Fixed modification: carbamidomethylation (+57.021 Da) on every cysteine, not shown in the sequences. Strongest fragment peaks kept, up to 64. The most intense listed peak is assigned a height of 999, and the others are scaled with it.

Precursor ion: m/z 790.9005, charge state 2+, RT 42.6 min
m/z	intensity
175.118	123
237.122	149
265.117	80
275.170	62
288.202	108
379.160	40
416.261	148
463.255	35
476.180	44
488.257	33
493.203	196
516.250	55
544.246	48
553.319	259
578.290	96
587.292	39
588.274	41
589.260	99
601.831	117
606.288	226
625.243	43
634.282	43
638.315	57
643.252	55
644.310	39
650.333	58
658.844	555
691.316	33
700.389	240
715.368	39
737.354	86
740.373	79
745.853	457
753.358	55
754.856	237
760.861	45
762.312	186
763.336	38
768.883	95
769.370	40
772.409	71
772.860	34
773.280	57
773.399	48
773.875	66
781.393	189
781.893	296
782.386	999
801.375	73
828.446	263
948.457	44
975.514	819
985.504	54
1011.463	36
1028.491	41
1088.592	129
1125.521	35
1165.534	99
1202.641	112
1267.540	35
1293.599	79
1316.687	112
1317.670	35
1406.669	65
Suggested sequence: TYNNIFQFHQLR
Confidence: 99%
Modified residues: none; Chemical formula: C73H105N21O19; Calculated monoisotopic mass: 1579.7896 Da; Precursor mass error: -2.0 ppm; Matched intensity: 70%; Precursor neutral mass: 1579.786 Da; Residues the ladder does not order: none
Fragment ions: 782.386 parent-NH3++, 975.514 y7, 658.844 y10++, 781.893 parent-H2O++, 828.446 y6, 553.319 y4, 700.389 y5, 606.288 b5, 493.203 b4, 237.122 a2, 416.261 y3, 1088.592 y8, 175.118 y1, 601.831 y9++, 1316.687 y10, 1202.641 y9, 288.202 y2, 589.260 b5-NH3, 1165.534 b9, 578.290 a5, 265.117 b2, 740.373 y11++, 1293.599 b10, 1406.669 b11, 650.333 y10-NH3++, 753.358 b6, 476.180 b4-NH3, 1028.491 b8, 588.274 b5-H2O, 379.160 b3, 1011.463 b8-NH3, 488.257 y7++

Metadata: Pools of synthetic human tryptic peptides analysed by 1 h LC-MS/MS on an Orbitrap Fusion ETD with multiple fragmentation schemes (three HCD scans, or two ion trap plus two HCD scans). Conditions of this sample: run type: standard. Peptides were fragmented with HCD. These are synthetic peptides, not a digest.